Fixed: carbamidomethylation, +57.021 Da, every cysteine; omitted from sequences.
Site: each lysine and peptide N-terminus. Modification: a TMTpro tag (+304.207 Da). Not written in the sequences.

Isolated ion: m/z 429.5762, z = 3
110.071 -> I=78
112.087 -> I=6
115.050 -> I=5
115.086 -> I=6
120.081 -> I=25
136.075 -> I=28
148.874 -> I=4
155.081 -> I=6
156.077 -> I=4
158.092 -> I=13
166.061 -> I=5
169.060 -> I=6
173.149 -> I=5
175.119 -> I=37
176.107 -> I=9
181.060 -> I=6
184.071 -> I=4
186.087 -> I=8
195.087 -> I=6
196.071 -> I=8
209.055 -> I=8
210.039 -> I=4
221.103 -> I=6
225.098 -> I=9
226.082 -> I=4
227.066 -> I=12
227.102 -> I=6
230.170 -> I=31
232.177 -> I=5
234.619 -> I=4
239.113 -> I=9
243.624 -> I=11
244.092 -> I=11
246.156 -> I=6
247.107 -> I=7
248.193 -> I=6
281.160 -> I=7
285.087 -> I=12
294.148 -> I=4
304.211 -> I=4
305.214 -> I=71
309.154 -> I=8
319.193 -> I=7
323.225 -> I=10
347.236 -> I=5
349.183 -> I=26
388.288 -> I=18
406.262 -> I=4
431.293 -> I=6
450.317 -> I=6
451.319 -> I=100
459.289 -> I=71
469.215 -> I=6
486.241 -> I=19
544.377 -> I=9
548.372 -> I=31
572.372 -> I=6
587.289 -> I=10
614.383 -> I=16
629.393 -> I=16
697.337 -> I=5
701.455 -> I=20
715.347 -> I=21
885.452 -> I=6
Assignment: PGIGATHSSR, probability 99%
PTMs: only the fixed ones | Molecular formula: C48[13C]7H92N16[15N]2O17 | Monoisotopic mass: 1285.7063 Da | Matched intensity: 46% | Backbone bonds with an ion: 8 of 9 | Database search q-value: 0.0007 | Stretches of unproven order: none
Marked peaks:
175.119	y1
349.183	y3
486.241	y4
243.624	y4++
587.289	y5
294.148	y5++
715.347	y7
885.452	y9
459.289	b2
572.372	b3
629.393	b4
158.092	y1-NH3
469.215	y4-NH3
234.619	y4-H2O++
697.337	y7-H2O
431.293	a2
544.377	a3
110.071	immonium H
112.087	immonium R-NH3
305.214	tag ion

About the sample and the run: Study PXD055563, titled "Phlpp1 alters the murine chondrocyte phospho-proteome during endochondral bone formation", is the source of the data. The sample was obtained from Mus musculus. Enzyme used for proteolysis: trypsin. Spectrometer: Orbitrap Fusion Lumos.